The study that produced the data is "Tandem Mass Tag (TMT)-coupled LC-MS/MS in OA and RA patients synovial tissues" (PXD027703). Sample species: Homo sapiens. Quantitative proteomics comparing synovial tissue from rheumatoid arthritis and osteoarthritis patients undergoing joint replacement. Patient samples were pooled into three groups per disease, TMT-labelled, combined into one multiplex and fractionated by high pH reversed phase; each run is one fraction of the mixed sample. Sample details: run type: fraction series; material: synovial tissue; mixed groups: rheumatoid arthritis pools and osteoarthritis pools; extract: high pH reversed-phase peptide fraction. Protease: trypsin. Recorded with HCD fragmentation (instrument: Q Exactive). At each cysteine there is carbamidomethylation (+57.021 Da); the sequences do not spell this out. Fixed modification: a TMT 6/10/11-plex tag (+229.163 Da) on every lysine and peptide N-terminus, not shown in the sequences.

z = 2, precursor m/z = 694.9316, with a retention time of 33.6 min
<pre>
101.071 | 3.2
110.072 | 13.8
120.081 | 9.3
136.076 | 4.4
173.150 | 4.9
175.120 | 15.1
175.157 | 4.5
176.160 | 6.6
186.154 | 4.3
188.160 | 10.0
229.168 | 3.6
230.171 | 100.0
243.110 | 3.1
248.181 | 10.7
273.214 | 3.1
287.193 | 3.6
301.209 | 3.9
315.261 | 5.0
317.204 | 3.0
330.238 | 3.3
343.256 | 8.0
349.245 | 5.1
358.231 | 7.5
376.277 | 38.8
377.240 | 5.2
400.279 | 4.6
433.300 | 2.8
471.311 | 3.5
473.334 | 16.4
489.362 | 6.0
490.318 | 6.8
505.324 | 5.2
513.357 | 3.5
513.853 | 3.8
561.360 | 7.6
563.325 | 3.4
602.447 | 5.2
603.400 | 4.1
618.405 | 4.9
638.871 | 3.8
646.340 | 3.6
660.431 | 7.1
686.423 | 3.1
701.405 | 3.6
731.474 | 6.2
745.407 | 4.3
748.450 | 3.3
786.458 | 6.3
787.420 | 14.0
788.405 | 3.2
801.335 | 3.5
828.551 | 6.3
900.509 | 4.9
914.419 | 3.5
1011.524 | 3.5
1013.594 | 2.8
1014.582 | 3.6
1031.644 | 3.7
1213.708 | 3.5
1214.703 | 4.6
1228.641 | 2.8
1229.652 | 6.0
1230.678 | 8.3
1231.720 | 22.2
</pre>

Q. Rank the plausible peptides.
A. QLSLDINK
Confidence: probable

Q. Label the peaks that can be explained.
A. immonium Q 101.071, whole tag 230.171, a1 330.238, b1 358.231, y1 376.277, b2 471.311, y2 490.318, y3 603.400, precursor-NH3++ 686.423, y4-NH3 701.405, b5 786.458, b7 1013.594, y7 1031.644

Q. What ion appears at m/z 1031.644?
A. The m/z 1031.644 peak is y7, meaning the last 7 residues (LSLDINK), charge 1+.

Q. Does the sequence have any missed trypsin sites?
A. Missed cleavages: none.

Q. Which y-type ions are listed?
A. y1, y2, y3 and y7.